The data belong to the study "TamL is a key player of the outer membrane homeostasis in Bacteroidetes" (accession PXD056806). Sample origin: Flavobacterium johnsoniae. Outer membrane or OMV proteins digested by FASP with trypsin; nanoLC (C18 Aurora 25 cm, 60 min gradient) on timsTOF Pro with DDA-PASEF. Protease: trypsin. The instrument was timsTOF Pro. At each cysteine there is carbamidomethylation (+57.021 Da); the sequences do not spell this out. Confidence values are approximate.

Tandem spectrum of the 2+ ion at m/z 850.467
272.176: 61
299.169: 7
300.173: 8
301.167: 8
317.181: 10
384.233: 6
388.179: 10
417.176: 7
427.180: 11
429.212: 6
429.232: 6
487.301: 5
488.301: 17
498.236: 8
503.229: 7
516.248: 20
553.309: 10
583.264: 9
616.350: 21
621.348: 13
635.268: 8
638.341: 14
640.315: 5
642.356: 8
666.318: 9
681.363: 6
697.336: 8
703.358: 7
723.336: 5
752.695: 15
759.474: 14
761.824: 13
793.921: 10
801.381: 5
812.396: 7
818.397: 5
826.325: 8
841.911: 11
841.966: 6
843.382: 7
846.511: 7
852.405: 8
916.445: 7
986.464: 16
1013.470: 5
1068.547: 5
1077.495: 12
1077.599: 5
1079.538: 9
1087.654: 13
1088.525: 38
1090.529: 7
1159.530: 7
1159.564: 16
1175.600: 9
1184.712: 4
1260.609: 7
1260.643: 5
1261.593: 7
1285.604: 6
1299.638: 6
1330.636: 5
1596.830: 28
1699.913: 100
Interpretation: IWESPELSAELGLKK - 90%
Modifications: none
Elemental formula: C78H126N18O24
Calculated mass: 1698.9192 Da
Bond coverage: 5 of 14
Source protein: Acetyl-CoA C-acetyltransferase (SAMN05444388_104264, A0A1M5MQS3)
Residues: 348-362
Species: Flavobacterium johnsoniae
Annotated peaks: 1087.654 y10, 1184.712 y11, 793.921 y14(2+), 300.173 b2, 429.212 b3, 516.248 b4, 498.236 b4-H2O, 272.176 a2, 841.966 precursor-NH3(2+)